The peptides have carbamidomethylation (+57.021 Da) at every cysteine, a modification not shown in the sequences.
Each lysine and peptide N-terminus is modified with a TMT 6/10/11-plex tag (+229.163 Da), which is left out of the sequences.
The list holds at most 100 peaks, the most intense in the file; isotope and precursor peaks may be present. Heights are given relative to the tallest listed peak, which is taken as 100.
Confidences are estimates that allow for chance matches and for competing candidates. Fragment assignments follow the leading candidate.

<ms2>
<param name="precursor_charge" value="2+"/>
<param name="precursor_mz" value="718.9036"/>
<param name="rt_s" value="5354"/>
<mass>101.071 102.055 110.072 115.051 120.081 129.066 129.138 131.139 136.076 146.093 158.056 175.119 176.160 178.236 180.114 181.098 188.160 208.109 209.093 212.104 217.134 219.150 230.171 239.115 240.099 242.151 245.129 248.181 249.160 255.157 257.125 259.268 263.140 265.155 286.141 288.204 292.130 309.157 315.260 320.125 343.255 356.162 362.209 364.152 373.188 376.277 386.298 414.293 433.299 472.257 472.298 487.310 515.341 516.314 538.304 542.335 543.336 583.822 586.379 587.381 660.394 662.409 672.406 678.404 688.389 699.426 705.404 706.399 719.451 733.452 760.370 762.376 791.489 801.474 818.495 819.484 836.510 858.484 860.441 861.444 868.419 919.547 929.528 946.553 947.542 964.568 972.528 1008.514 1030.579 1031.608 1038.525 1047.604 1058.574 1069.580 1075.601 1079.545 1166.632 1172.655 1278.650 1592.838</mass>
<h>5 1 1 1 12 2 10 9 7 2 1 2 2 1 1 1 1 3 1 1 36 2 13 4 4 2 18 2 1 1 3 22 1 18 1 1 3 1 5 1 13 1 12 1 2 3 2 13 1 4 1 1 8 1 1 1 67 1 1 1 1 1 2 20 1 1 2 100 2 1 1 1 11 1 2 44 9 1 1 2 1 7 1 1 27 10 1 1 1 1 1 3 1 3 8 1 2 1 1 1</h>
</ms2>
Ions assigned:
immonium Q	101.071
immonium E	102.055
immonium F	120.081
reporter	129.138
reporter	131.139
immonium Y	136.076
int(PF-CO)	217.134
intact tag	230.171
int(IQ)	242.151
int(PF)	245.129
int(QQ)	257.125
y2	265.155
a1	315.260
b1	343.255
y3	362.209
int(AEY)	364.152
int(QPF)	373.188
a2	386.298
b2	414.293
y4-H2O	472.257
a3	515.341
b3	543.336
a4	678.404
b4-H2O	688.389
b4	706.399
a5	791.489
b5-H2O	801.474
b5	819.484
a6	919.547
b6-H2O	929.528
b6	947.542
a7	1047.604
b7-NH3	1058.574
b7	1075.601
b8	1172.655
Best candidate: LAEYIQQPFV
Reliability: high
PTMs: only the fixed ones
Chemical formula: C66[13C]4H106N13[15N]O18
Calculated mass: 1435.7914 Da
Precursor error: +0.9 ppm
Bond coverage: 8 of 9
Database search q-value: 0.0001
Protein: General stress protein 14 (ywrO, P80871)
Residues: 166-175
Protein's organism: Bacillus subtilis
Neutral mass: 1435.793 Da
Residues the ladder does not order: F9-V10

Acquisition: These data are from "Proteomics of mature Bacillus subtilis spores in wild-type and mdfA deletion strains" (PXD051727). Source organism: Bacillus subtilis PY79. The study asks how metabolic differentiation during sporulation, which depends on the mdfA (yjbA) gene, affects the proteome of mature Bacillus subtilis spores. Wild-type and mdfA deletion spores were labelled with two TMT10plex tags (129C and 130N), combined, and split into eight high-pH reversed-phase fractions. Experimental condition: strain: PY79; material: mature spores; extract: high pH reversed-phase peptide fraction; fraction: 4. The proteins were cleaved with trypsin. Recorded on Orbitrap Fusion.